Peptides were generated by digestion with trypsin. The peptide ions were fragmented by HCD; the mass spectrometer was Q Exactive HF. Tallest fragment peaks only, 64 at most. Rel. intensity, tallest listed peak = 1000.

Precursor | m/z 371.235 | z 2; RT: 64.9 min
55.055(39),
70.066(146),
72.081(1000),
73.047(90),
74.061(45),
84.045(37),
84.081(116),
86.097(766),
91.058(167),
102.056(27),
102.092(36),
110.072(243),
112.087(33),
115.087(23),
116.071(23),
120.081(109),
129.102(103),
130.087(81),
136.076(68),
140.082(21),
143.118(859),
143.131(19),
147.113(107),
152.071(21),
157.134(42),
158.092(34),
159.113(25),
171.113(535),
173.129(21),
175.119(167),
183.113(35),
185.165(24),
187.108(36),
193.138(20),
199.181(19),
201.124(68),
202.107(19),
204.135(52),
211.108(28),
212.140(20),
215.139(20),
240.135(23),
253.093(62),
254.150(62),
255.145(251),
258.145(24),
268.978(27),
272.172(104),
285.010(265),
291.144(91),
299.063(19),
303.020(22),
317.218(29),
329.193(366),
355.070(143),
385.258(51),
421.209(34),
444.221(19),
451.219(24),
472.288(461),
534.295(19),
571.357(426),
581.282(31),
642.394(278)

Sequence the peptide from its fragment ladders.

Precursor m/z 371.235, charge 2+, neutral mass 740.455 Da.

Reading from the C-terminal end, the y series starts at water plus a proton (19.018):
y1 175.119: +156.101 = R
y2 272.172: +97.053 = P
y3 385.258: +113.086 = L/I
y4 472.288: +87.030 = S
y5 571.357: +99.069 = V
y6 642.394: +71.037 = A
From the last y ion to the whole peptide (MH+): 99.07 = V

The peptide in the match is VAVSLPR, at 740.454 Da by calculation. The masses do not tell L from I, so that choice is not read from the ladders.

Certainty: 99%
Annotated peaks:
y1: 175.119
y2: 272.172
y3: 385.258
y4: 472.288
y5: 571.357
y6: 642.394
b2: 171.113
y1-17: 158.092
y2-17: 255.145
a2: 143.118
internal VS-28: 159.113
internal SL-28: 173.129
internal SL-18: 183.113
internal VS: 187.108
internal SL: 201.124
internal AVS-18: 240.135
internal AVS: 258.145
imm(P): 70.066
imm(V): 72.081
imm(L/I): 86.097
imm(R-17): 112.087